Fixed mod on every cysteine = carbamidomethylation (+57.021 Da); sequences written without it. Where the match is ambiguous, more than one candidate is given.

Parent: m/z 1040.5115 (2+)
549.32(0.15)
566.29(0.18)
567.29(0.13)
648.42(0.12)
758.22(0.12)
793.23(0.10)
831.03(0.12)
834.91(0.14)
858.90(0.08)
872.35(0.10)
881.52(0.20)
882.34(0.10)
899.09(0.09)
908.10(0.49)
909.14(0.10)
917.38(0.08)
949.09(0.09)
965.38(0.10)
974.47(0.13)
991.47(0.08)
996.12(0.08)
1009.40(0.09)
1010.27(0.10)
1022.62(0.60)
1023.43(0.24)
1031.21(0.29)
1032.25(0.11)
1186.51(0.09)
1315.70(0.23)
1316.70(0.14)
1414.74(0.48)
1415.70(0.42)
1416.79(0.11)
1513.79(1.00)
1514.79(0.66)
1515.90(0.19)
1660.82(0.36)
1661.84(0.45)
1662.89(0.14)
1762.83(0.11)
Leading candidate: SLGISPFHEFAEVVFTAND, confident, 99%
Mods: none
Calculated monoisotopic mass: 2078.9949 Da
Precursor error: +6.5 ppm
Bond coverage: 7 of 18
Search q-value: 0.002
Protein's organism: Bos taurus
Neutral mass: 2079.008 Da
Stretches of unproven order: S1-F10, A17-D19
Fragment matches:
y5-H2O or b10-H2O++ 549.32
y5 567.29
y6-H2O 648.42
b15++ 831.03
b16++ 881.52
b17-H2O++ 908.10
y9 965.38
b11 1186.51
b12 1315.70
b12 isotope 1316.70
b13 1414.74
b13 isotope 1415.70
b14 1513.79
b14 isotope 1514.79
b15 1660.82
b15 isotope 1661.84

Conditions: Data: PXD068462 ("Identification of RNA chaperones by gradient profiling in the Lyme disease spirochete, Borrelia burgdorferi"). The material is from Borreliella burgdorferi. Gradient profiling of Borrelia burgdorferi lysate on a glycerol gradient to find RNA-binding proteins that co-sediment with small RNAs and nascent mRNAs. Proteins in each gradient fraction of one lysate were identified by label-free LC-MS/MS; candidate proteins were then tested for RNA chaperone activity in vitro. Sample conditions: run type: fraction series; strain: B31-5A4; material: cell lysate; medium: BSK-II medium; extract: glycerol gradient 10-40% fraction; fraction: fraction 1. Proteins were digested with trypsin. Recorded with CID fragmentation (instrument: LTQ Orbitrap Velos). Fragments were measured at unit resolution, so match them within 0.5 m/z.